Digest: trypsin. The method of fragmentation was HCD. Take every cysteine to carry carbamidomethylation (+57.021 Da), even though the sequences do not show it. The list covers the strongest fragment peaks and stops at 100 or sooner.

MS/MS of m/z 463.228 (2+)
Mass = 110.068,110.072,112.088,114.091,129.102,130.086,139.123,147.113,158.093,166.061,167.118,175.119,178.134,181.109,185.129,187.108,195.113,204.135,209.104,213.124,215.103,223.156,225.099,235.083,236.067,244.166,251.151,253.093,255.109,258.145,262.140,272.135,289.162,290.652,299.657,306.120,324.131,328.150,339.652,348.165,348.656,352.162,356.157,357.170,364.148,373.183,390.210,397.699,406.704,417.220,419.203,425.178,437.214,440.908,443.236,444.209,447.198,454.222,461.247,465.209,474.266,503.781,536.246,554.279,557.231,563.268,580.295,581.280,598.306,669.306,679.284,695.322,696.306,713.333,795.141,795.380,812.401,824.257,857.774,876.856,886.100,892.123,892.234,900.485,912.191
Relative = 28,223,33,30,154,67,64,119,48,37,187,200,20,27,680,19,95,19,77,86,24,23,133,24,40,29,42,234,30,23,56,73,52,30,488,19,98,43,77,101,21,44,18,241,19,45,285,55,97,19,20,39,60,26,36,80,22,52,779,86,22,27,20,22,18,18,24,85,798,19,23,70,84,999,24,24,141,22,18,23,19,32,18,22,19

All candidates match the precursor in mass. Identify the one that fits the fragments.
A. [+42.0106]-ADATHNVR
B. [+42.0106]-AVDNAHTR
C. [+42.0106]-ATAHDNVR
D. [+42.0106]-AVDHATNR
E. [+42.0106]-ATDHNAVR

Answer D: [+42.0106]-AVDHATNR.

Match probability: 99%
Ion assignments: y1 (175.119) | y2 (289.162) | y3 (390.210) | y4 (461.247) | y5 (598.306) | y5++ (299.657) | y6 (713.333) | y6++ (357.170) | y7 (812.401) | y7++ (406.704) | b2 (213.124) | b3 (328.150) | b4 (465.209) | b5 (536.246) | y1-NH3 (158.093) | y2-NH3 (272.135) | y3-NH3 (373.183) | y4-H2O (443.236) | y5-H2O (580.295) | y5-NH3 (581.280) | y5-H2O++ (290.652) | y6-H2O (695.322) | y6-NH3 (696.306) | y6-H2O++ (348.165) | y6-NH3++ (348.656) | y7-NH3 (795.380) | y7-H2O++ (397.699) | b2-H2O (195.113) | b4-H2O (447.198) | a2 (185.129) | a4 (437.214) | p-H2O++ (454.222) | internal HA-CO (181.109) | internal VD-CO (187.108) | internal HA (209.104) | internal VD (215.103) | internal DH-CO (225.099) | internal DH (253.093) | internal DHA (324.131) | internal VDH (352.162) | internal DHAT (425.178) | imm H (110.072) | imm R-NH3 (112.088)